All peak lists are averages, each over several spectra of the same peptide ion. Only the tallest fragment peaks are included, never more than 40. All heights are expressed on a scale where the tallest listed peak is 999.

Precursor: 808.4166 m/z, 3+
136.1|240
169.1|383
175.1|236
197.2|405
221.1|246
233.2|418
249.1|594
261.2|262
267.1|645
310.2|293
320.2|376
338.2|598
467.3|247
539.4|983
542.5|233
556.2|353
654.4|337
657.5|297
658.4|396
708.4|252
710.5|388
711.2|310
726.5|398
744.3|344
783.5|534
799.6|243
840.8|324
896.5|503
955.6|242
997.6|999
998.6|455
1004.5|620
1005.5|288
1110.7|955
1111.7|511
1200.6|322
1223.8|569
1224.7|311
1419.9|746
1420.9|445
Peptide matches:
#1 EHAFATSPYPVILTLEDHLNR: 99%
Modifications: none
Chemical formula: C110H167N29O33
Calculated monoisotopic mass: 2422.2281 Da
Explained intensity: 79%
Order not fixed by the main ion series: E1-H2, F4-A5, T6-S7, P8-Y9, P10-V11, H18-N20
Matched peaks:
- immonium Y, 136.1
- y1, 175.1
- b2-H2O, 249.1
- b2, 267.1
- a3, 310.2
- b3-H2O, 320.2
- b3, 338.2
- b4-H2O, 467.3
- y4, 539.4
- b10-H2O^2+, 542.5
- b5, 556.2
- y5, 654.4
- b6 or b12^2+, 657.5
- y12^2+, 710.5
- b7, 744.3
- y6, 783.5
- y14^2+, 840.8
- y7, 896.5
- y8, 997.6
- y8 M+1, 998.6
- b9, 1004.5
- b9 M+1, 1005.5
- y9, 1110.7
- y9 M+1, 1111.7
- b11, 1200.6
- y10, 1223.8
- y10 M+1, 1224.7
- y12, 1419.9
- y12 M+1, 1420.9

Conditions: The sample was taken from Zea mays. For these spectra the fragmentation method was HCD. Low-resolution MS/MS; allow 0.5 m/z on fragment masses.